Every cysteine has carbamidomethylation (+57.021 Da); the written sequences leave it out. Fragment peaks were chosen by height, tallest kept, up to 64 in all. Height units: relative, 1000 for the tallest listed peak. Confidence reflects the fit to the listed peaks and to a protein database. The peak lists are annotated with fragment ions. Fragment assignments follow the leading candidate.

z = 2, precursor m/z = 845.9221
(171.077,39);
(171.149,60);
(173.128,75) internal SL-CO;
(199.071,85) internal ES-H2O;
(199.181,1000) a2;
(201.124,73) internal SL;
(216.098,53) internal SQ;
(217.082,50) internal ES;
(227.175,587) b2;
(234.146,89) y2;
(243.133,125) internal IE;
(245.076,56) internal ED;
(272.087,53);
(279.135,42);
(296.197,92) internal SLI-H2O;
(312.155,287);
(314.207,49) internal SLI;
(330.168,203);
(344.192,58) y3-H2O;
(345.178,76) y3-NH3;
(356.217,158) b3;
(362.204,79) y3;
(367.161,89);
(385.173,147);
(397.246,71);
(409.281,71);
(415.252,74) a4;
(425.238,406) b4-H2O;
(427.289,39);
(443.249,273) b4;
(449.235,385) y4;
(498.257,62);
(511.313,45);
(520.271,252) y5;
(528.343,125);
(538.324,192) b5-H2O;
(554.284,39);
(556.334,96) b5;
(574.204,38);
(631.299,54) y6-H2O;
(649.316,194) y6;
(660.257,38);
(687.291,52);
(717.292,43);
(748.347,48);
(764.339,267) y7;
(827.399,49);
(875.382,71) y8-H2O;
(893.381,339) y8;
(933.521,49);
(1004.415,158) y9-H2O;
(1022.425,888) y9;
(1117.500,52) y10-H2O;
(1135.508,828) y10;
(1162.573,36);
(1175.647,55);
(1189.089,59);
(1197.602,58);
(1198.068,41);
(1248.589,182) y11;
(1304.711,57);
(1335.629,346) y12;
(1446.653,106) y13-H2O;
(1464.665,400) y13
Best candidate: LIESLIEEDEASQSK (prob. 99%)
Modifications: none
Formula: C71H119N17O30
Calculated monoisotopic mass: 1689.8309 Da
Matched intensity: 81%
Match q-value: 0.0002
Measured neutral mass: 1689.830 Da

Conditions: Sample: Mustela nigripes. The digesting enzyme was trypsin.